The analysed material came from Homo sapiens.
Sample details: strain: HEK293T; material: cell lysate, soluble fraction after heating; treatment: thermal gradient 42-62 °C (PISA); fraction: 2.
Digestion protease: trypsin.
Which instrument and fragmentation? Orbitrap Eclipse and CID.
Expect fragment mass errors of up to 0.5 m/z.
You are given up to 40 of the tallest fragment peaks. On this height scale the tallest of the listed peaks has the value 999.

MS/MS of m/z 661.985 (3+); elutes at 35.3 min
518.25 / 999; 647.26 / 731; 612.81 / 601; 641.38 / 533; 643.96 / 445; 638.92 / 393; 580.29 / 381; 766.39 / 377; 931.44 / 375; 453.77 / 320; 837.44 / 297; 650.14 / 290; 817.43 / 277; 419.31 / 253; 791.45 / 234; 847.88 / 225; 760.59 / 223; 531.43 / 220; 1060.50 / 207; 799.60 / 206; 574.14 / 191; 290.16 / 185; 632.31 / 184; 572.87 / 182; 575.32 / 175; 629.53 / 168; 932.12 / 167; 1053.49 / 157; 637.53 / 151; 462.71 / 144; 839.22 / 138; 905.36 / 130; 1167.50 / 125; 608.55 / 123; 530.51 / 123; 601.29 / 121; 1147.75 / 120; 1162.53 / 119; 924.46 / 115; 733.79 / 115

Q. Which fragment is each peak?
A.
- y(4)+, 518.25
- y(5)+, 647.26
- b(10)++, 612.81
- b(3)+, 580.29
- b(5)+, 766.39
- y(8)+, 931.44
- b(6)+, 837.44
- y(7)+, 817.43
- b(6)++, 419.31
- b(13)++, 791.45
- b(14)++, 847.88
- y(9)+, 1060.50
- y(10)++, 574.14
- y(2)+, 290.16
- b(8)+, 1053.49
- b(7)++, 462.71
- b(15)++, 905.36
- b(9)+, 1167.50
- b(7)+, 924.46
- b(12)++, 733.79

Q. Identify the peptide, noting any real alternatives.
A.
1) [+304.2071]-SSTGEASENGLEDIDR (confident)

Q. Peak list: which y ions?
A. y2, y4, y5, y7, y8, y9 and y10.